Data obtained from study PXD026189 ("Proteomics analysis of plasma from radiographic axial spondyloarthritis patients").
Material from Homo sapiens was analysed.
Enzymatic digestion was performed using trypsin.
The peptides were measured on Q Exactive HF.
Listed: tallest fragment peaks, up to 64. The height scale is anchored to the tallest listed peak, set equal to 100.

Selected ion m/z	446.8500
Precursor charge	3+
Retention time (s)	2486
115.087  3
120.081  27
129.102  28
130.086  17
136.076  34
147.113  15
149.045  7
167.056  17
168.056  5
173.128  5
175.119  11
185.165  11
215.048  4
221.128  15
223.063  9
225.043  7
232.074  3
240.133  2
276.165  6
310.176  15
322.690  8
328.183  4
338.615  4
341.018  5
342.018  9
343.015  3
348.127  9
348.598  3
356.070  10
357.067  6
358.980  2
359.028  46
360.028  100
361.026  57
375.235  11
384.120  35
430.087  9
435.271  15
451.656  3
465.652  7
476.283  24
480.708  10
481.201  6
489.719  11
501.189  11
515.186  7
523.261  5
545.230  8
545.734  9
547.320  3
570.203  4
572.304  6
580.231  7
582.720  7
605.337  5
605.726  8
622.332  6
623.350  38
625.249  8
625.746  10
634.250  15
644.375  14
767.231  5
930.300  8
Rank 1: AC[Carbamidomethyl]EPGVDYVYK with a calcium ion in place of two protons (+37.947 Da) (unlocalised)
Probability: 90%
Measured neutral mass: 1337.528 Da
Fragment matches: 136.08 -> imm(Y); 129.10 -> y1-18; 130.09 -> y1-17; 634.25 -> y10^2; 310.18 -> y2; 147.11 -> y1; 489.72 -> y8^2; 480.71 -> y8-18^2; 625.75 -> y10-17^2; 545.73 -> y9-17^2; 625.25 -> y10-18^2; 930.30 -> b8; 545.23 -> y9-18^2; 515.19 -> b5; 481.20 -> y8-17^2; 572.30 -> y4; 767.23 -> b7; 232.07 -> b2